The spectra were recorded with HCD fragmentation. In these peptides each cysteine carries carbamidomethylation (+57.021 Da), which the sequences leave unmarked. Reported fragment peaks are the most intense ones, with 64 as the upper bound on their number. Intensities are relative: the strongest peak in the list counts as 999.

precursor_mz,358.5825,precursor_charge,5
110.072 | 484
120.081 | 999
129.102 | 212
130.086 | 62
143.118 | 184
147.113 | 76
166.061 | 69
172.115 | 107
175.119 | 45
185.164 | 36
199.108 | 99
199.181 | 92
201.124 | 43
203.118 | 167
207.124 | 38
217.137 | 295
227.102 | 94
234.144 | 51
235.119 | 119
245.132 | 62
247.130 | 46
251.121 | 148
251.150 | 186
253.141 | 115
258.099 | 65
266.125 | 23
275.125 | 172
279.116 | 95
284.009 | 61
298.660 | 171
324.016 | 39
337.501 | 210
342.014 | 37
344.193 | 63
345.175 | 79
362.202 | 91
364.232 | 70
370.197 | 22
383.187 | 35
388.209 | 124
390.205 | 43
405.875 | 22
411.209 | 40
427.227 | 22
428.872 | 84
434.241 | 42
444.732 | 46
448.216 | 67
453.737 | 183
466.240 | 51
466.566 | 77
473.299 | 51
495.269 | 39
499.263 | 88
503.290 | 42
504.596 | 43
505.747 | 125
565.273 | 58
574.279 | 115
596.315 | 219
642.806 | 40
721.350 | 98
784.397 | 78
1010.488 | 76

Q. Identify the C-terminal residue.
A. That is lysine (K).

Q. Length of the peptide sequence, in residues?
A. The peptide has 15 residues.

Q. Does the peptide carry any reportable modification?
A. No, there is none to report.

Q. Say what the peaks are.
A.
  147.11 y1
  234.14 y2
  362.20 y3
  499.26 y4
  596.32 y5
  298.66 y5 2+
  784.40 y7
  1010.49 y9
  505.75 y9 2+
  337.50 y9 3+
  574.28 y10 2+
  383.19 y10 3+
  642.81 y11 2+
  428.87 y11 3+
  466.57 y12 3+
  279.12 b2
  390.21 b6 2+
  129.10 y1-H2O
  130.09 y1-NH3
  344.19 y3-H2O
  345.18 y3-NH3
  448.22 y8-H2O 2+
  565.27 y10-H2O 2+
  251.12 a2
  199.11 internal TP
  207.12 internal HP-CO
  217.14 internal MI-CO
  227.10 internal PE
  235.12 internal HP
  245.13 internal MI
  247.13 internal HH-CO
  251.15 internal IH
  266.13 internal HQ
  275.13 internal HH
  364.23 internal IIH
  388.21 internal IHH
  110.07 imm(H)
  120.08 imm(F)

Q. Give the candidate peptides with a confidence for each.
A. {"FMIIHHPESTPHQSK": 0.99}

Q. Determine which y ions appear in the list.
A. y1, y2, y3, y4, y5, y7, y9, y10, y11 and y12.

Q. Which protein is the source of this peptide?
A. Beta-taxilin (TXLNB, Q8N3L3), residues 507 to 521.

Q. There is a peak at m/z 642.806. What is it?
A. What appears at m/z 642.806 is y11 2+, namely the last 11 residues (HHPESTPHQSK), charge 2+.